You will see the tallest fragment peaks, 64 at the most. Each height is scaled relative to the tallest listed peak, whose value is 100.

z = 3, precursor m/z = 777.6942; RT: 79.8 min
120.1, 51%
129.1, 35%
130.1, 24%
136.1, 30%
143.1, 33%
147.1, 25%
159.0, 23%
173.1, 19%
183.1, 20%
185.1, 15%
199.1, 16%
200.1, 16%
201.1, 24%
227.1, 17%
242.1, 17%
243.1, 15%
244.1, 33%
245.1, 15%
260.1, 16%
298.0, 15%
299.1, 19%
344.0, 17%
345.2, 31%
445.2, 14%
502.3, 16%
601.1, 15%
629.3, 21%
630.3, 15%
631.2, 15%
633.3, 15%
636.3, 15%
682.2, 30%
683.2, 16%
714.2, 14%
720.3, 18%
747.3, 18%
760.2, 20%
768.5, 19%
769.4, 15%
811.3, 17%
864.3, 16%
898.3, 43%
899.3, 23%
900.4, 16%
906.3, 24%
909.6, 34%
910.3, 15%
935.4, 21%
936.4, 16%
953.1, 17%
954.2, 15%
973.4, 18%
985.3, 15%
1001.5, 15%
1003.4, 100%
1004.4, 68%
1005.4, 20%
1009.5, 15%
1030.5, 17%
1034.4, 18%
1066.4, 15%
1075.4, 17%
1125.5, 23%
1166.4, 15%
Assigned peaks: 147.1 (y1+) | 260.1 (y2+) | 682.2 (y5+) | 811.3 (y6+) | 898.3 (y7+) | 1125.5 (y10+) | 344.0 (b4+) | 601.1 (b7+) | 714.2 (b8+) | 129.1 (y1-H2O+) | 242.1 (y2-H2O+) | 120.1 (immonium F) | 136.1 (immonium Y) | 683.2 (y5+ isotope) | 899.3 (y7+ isotope)
Top candidate: GGQTGEALEDFTGGLSESYD[+57.0215]LK 65%; alternatively GGQTGEALEDFTGGLSE[+57.0215]SYDLK 5%
The fragments leave the site open.

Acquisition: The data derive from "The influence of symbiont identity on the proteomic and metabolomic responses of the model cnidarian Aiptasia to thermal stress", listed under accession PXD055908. Source species: Exaiptasia diaphana. Experimental condition: material: host tissue fraction (symbionts removed). Digestion enzyme: trypsin. Fragment spectra were generated by HCD and measured on Orbitrap Fusion Lumos. MS2 resolution: low (0.5 m/z tolerance).